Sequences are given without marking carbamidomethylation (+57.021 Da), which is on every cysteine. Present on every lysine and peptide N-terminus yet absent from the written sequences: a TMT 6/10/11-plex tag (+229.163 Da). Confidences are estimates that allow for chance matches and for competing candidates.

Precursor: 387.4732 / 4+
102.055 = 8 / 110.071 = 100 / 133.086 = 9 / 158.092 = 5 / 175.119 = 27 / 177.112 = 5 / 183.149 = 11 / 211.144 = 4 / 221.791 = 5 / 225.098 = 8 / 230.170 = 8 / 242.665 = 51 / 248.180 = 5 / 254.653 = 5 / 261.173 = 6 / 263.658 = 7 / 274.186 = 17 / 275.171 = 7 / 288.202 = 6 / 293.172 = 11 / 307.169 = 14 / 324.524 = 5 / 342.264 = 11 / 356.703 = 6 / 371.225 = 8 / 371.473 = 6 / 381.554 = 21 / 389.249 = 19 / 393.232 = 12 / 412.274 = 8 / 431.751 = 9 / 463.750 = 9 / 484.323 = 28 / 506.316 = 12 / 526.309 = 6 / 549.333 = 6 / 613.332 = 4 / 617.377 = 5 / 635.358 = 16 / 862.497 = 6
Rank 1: M(ox)VHVVDHPLVR
Confidence: 0.99
Mods: oxidation on M1 | Monoisotopic mass: 1545.8653 Da | Error: -1.0 ppm | Intensity explained: 60% | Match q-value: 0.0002 | From protein: Uracil phosphoribosyltransferase (upp, A0A6P1ZEZ9) | Species: Oceanidesulfovibrio marinus | Precursor neutral mass: 1545.864 Da | Order taken from the database: M1-H3, V5-D6, P8-L9
Ions assigned: {"110.071": "imm(H)", "158.092": "y1-17", "175.119": "y1", "183.149": "int(PL-28)", "211.144": "int(PL)", "230.170": "tag ion", "242.665": "y4^2", "274.186": "y2", "307.169": "b3^2", "356.703": "b4^2", "371.473": "precursor-64^4", "412.274": "b2-64", "463.750": "b6^2", "484.323": "y4", "549.333": "b3-64", "613.332": "b3", "862.497": "b6-64"}

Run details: This one is from Oceanidesulfovibrio marinus. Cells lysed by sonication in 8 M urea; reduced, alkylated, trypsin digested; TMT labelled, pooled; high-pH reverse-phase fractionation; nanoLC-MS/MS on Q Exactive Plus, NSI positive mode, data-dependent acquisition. The sample: run type: fraction series; strain: CS1; material: cells. Digestion enzyme: trypsin. How were the spectra acquired? On Q Exactive Plus, using HCD.